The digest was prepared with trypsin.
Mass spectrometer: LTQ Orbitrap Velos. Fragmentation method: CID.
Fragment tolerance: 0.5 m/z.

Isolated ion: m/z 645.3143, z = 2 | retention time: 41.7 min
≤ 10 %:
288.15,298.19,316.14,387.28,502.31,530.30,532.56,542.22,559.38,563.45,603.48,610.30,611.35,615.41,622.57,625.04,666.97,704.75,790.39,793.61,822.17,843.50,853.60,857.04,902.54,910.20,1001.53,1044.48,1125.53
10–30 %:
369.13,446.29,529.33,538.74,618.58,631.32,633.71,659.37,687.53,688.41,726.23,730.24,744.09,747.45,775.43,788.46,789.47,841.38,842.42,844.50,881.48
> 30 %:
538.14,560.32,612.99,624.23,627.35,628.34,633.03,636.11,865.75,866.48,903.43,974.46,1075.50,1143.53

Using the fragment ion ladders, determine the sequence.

Taking the precursor at m/z 645.3143 with its charge of 2+, we get a neutral mass of 1288.614 Da.

Take water plus a proton (19.018) as the start and read the y series from the C-terminus:
y 446.29: +427.27 = a gap that this step does not resolve
y 560.32: +114.03 = N
y 659.37: +99.05 = V
y 788.46: +129.09 = E
y 903.43: +114.97 = D
y 974.46: +71.03 = A
y 1075.50: +101.04 = T
Delta (MH+ - last y): 214.12 = a gap, perhaps D + V, or L/I + T

From a start of one proton (1.007), the b ions read from the N-terminal end:
b 316.14: +315.13 = a gap, perhaps E + W
b 387.28: +71.14 = A
b 502.31: +115.03 = D
b 631.32: +129.01 = E
b 730.24: +98.92 = V
b 844.50: +114.26 = N
b 1044.48: +199.98 = a gap, perhaps A + E, or C + P, or L/I + S, or T + V
b 1143.53: +99.05 = V
MH+ - H2O - last b ion: 128.08 = K/Q

From these steps alone: <gap 214.12>TADEVN<gap 199.98>V(K/Q).

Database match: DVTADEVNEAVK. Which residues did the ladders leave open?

- DV: calculated 214.095, observed 214.12
- EA: calculated 200.080, observed 199.98
The whole peptide comes to 1288.615 Da, against 1288.614 measured.

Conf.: 99%
Fragment annotation: a3+ = 288.15 | b3-H2O+ = 298.19 | b3+ = 316.14 | b4-H2O+ = 369.13 | b4+ = 387.28 | y4+ = 446.29 | b5+ = 502.31 | y10++ = 538.14 | y5-H2O+ = 542.22 | y5+ = 560.32 | b6+ = 631.32 | precursor-H2O++ = 636.11 | y6+ = 659.37 | b7+ = 730.24 | y7+ = 788.46 | b8+ = 844.50 | y8+ = 903.43 | y9+ = 974.46 | b10+ = 1044.48 | y10+ = 1075.50 | b11-H2O+ = 1125.53 | b11+ = 1143.53